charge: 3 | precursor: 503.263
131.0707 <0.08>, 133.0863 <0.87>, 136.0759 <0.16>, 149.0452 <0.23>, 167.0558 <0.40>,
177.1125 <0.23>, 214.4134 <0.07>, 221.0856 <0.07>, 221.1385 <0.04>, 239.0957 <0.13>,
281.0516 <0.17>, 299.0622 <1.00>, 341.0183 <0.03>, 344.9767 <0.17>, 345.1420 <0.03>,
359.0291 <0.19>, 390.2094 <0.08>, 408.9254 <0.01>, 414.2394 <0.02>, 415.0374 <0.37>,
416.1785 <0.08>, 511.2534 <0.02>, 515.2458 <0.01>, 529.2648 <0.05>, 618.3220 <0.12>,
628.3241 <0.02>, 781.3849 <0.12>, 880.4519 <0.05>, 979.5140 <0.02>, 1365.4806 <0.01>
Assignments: 390.2094: y3 +TNR | 618.3220: y5 +DI | 781.3849: y6 +Y | 880.4519: y7 +V | 979.5140: y8 +V | 345.1420: b4 | 416.1785: b5 +A | 529.2648: b6 +I | 628.3241: b7 +V | 511.2534: b6-H2O | 136.0759: immonium Y
ID: DSAAAIVVYDITNR - almost certain, 99%
Chemical formula: C65H106N18O23 | Calculated mass: 1506.7678 Da | Bond coverage: 7 of 13 | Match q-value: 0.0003 | Taxon: Plasmodium falciparum | Precursor neutral mass: 1506.767 Da | Residues whose order the peaks leave open: D1-A4, D10-I11, T12-R14

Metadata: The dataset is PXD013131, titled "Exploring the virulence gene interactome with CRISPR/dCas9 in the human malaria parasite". Sampled organism(s): Plasmodium falciparum 3D7. Experimental condition: strain: 3D7. The enzyme used for digestion was trypsin. Spectra were acquired by HCD fragmentation; the instrument was Q Exactive HF-X.